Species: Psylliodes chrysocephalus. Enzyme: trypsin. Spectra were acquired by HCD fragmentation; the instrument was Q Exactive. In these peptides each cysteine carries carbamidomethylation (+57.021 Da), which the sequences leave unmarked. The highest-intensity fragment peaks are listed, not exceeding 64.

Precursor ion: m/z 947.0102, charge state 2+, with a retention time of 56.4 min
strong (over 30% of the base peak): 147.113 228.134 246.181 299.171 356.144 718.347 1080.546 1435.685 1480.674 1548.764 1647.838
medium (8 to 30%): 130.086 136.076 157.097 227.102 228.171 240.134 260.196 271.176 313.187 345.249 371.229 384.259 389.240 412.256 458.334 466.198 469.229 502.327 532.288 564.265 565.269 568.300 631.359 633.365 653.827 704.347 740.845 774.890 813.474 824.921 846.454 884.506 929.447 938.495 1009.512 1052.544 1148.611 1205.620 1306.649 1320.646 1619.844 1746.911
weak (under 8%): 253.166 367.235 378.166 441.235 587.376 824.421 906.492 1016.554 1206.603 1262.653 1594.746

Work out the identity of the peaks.
y1-NH3 = 130.09 | Y immonium = 136.08 | y1 = 147.11 | int PE = 227.10 | y2-H2O = 228.17 | y2 = 246.18 | b2-NH3 = 253.17 | y3 = 345.25 | int PEE = 356.14 | y4 = 458.33 | int PEEI = 469.23 | b4 = 532.29 | int PEEIV = 568.30 | y5 = 587.38 | b5 = 631.36 | b11^2 = 653.83 | b12^2 = 718.35 | b13^2 = 774.89 | y7 = 813.47 | b14^2 = 824.42 | b14^2 M+1 = 824.92 | b7 = 846.45 | y8 = 884.51 | precursor-NH3^2 = 938.50 | b8 = 1009.51 | b9 = 1080.55 | y11 = 1262.65 | b11 = 1306.65 | b12 = 1435.69 | b13 = 1548.76 | a14 = 1619.84 | b14 = 1647.84 | b15 = 1746.91

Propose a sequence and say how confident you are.
LRFDVSQYAPEEIVVK
ID confidence: 99%
Could also be: none close

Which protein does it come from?
SHSP domain-containing protein (PSYICH_LOCUS2266, A0A9P0CE44), residues 104 to 119.